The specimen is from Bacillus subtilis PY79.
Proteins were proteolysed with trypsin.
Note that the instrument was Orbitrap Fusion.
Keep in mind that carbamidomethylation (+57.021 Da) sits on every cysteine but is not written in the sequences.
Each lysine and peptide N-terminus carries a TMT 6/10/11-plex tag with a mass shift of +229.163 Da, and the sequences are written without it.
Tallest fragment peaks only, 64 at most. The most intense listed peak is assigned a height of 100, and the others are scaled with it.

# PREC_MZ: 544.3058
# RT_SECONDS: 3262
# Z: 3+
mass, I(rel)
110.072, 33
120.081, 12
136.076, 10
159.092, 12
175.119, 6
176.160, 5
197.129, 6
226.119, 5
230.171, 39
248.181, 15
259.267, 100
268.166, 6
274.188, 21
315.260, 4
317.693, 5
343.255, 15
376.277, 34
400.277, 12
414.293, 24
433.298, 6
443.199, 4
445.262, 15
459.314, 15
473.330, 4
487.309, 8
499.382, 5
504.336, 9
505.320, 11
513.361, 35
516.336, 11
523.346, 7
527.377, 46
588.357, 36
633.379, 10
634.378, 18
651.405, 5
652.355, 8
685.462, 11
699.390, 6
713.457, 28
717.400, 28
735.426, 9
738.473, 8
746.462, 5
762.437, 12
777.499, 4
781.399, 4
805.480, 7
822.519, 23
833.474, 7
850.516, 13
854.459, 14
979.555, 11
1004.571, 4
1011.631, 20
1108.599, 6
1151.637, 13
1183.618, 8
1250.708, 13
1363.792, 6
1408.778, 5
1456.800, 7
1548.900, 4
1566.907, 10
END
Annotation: immonium H (110.072); immonium W (159.092); intact tag (230.171); a1 (315.260); b1 (343.255); y1 (376.277); b2 (414.293); y2-CH4SO (459.314); a3 (499.382); b3 (527.377); y3-CH4SO (588.357); y3 (652.355); a4 (685.462); b4 (713.457); y4-CH4SO (717.400); y4 (781.399); a5 (822.519); b5 (850.516); y5-CH4SO (854.459); b6 (979.555); b7 (1108.599)
Interpretation: LALWHEEM[Oxidation]K [99%]
Mass error: +0.1 ppm; Intensity explained: 45%; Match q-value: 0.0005; Source protein: Adenylosuccinate lyase (purB, P12047); Location: 154-162; Protein's organism: Bacillus subtilis; Order not fixed by the main ion series: none
Another precursor seems to contribute: AVLPQM[Oxidation]LEQK, charge 3, m/z 544.32; its peaks: b2 (400.277); y2 (504.336); b3 (513.361); y3 (633.379); b5 (738.473); y4 (746.462)